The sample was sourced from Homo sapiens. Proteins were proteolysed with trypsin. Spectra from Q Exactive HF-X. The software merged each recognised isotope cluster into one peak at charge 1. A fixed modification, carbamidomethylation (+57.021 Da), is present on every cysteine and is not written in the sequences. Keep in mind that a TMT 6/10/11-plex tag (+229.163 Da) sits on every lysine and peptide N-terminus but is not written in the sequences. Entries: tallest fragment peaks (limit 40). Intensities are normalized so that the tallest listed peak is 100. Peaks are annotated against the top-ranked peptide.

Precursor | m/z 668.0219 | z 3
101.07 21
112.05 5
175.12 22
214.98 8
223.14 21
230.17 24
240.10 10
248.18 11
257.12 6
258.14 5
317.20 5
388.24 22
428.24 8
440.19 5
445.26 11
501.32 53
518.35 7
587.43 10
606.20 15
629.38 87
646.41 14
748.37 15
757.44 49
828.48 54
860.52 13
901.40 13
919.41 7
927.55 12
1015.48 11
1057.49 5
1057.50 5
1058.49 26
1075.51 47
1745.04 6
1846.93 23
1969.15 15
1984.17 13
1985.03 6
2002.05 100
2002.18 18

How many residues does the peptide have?
16 amino acid residues.

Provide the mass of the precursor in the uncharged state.
The calculation (m/z − 1.00728) × 3 returns 2001.044 Da.

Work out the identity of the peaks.
101.07 immonium Q; 175.12 y1; 223.14 y3^2; 230.17 whole tag; 257.12 QQ internal; 317.20 b1; 388.24 b2; 428.24 y3-NH3; 445.26 y3; 501.32 b3; 629.38 b4; 748.37 y6; 757.44 b5; 828.48 b6; 927.55 b7; 1057.50 y9-H2O; 1058.49 y9-NH3; 1075.51 y9; 2002.05 p

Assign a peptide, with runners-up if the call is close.
SALQQAVPTESTDNRR (99%)

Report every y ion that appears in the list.
y1, y3, y6 and y9.

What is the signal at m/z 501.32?
The ion at m/z 501.32 is b3, corresponding to the first 3 residues (SAL), charge 1+.

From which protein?
Eukaryotic translation initiation factor 4 gamma 1 (EIF4G1, Q04637), residues 1124 to 1139.

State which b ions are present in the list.
b1, b2, b3, b4, b5, b6 and b7.